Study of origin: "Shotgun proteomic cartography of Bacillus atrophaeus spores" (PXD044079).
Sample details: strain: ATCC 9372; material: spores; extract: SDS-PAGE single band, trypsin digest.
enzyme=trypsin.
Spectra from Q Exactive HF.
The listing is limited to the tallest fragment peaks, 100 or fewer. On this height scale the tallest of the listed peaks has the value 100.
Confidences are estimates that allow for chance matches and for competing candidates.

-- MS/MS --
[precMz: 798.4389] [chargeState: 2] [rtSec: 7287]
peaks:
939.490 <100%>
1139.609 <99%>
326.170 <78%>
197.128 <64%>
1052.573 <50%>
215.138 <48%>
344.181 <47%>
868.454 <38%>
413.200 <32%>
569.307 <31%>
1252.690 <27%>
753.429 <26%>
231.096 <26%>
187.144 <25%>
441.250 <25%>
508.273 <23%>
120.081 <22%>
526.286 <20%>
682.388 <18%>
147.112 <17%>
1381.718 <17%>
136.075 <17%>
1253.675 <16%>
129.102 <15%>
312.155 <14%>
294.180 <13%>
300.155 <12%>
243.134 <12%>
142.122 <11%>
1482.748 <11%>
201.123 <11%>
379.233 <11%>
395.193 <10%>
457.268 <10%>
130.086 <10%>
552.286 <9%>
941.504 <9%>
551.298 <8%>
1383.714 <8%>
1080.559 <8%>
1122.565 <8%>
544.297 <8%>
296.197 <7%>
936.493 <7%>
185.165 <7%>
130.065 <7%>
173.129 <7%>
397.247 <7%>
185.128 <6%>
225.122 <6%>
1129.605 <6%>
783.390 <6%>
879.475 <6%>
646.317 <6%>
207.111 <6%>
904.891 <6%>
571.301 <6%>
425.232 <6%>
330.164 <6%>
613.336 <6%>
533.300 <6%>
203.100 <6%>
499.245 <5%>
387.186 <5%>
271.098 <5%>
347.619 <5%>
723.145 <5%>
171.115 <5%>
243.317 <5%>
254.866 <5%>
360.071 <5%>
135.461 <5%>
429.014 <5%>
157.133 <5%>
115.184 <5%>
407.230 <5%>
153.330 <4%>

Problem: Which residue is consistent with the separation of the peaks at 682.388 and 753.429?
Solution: gap=71.041; residue=alanine (A); residue mass=71.037

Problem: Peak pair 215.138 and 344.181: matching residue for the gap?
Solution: The spacing of 129.043 matches glutamate (E), whose residue mass is 129.043.

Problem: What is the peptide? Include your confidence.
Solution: ITELSIADALQFFK
Match confidence: secure, 99%
Also possible: none in contention

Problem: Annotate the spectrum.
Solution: F immonium = 120.08, y1-H2O = 129.10, y1-NH3 = 130.09, y1 = 147.11, IA-CO internal = 157.13, LS-CO internal = 173.13, IA internal = 185.13, a2 = 187.14, b2-H2O = 197.13, LS internal = 201.12, TE-CO internal = 203.10, b2 = 215.14, EL-H2O internal = 225.12, TE internal = 231.10, EL internal = 243.13, y2 = 294.18, IAD internal = 300.16, ELS-H2O internal = 312.16, b3-H2O = 326.17, ELS internal = 330.16, b3 = 344.18, SIAD internal = 387.19, y3 = 441.25, b4 = 457.27, b5-H2O = 526.29, b5 = 544.30, y4-H2O = 551.30, y4-NH3 = 552.29, y4 = 569.31, y5 = 682.39, y6 = 753.43, y7 = 868.45, y8 = 939.49, y9 = 1052.57, y10 = 1139.61, y11 = 1252.69

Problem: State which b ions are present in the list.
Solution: b2, b3, b4 and b5.

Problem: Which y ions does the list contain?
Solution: y1, y2, y3, y4, y5, y6, y7, y8, y9, y10 and y11.

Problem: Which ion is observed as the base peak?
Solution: The peak at m/z 939.490 is y8: the last 8 residues (ADALQFFK), charge 1+.

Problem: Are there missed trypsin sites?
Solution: No missed sites.